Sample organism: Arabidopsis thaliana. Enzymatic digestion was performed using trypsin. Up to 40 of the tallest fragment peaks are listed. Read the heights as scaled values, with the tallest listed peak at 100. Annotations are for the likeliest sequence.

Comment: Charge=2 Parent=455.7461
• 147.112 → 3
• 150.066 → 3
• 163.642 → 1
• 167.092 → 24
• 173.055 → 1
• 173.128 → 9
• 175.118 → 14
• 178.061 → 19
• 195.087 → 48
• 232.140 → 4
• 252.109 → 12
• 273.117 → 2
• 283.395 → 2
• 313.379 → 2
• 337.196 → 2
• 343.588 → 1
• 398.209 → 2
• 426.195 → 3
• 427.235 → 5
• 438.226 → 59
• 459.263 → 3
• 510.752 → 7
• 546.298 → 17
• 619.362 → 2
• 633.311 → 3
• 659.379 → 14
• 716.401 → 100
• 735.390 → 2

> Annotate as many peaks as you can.
m/z 175.118: y1 +R
m/z 459.263: y4 +ANV
m/z 546.298: y5 +S
m/z 659.379: y6 +L
m/z 716.401: y7 +G
m/z 427.235: y8^2 +H
m/z 195.087: b2 +GH
m/z 252.109: b3 +G
m/z 167.092: a2
m/z 273.117: internal SAN

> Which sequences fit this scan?
* GHGLSANVR	0.99

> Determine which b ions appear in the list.
b2 and b3.

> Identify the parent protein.
Small ribosomal subunit protein mS81 (rPPR8) (At5g15980, Q8LPF1), residues 180 to 188; it is shared, with other genes numbering 4.